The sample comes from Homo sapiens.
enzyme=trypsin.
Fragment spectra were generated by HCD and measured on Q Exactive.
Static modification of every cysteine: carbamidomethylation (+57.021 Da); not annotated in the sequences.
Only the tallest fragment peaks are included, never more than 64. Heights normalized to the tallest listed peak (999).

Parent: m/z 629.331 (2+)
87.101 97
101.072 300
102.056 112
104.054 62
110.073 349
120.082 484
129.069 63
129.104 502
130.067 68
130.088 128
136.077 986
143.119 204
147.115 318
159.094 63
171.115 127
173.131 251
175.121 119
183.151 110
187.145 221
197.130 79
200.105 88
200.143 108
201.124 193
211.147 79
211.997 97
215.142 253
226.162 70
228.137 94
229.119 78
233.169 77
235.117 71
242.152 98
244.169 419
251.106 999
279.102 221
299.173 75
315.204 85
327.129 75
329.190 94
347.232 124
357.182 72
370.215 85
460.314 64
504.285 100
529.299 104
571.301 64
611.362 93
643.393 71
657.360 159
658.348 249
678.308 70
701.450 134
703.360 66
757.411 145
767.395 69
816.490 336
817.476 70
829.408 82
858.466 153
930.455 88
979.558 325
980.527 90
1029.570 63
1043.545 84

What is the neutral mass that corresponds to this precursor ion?
Multiplying (m/z − 1.00728) by 2 gives a neutral mass of 1256.647 Da.

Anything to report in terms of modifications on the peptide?
No.

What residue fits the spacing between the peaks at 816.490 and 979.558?
Subtraction gives 163.068, which matches the residue mass of tyrosine (Y) (163.063).

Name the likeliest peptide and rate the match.
DYYDIQLSIK - very strong, 99%

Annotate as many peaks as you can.
| m/z | ion |
|---|---|
| 101.072 | immonium Q |
| 129.104 | y1-H2O |
| 130.088 | y1-NH3 |
| 136.077 | immonium Y |
| 147.115 | y1 |
| 251.106 | a2 |
| 279.102 | b2 |
| 347.232 | y3 |
| 357.182 | int. DIQ |
| 460.314 | y4 |
| 701.450 | y6 |
| 816.490 | y7 |
| 979.558 | y8 |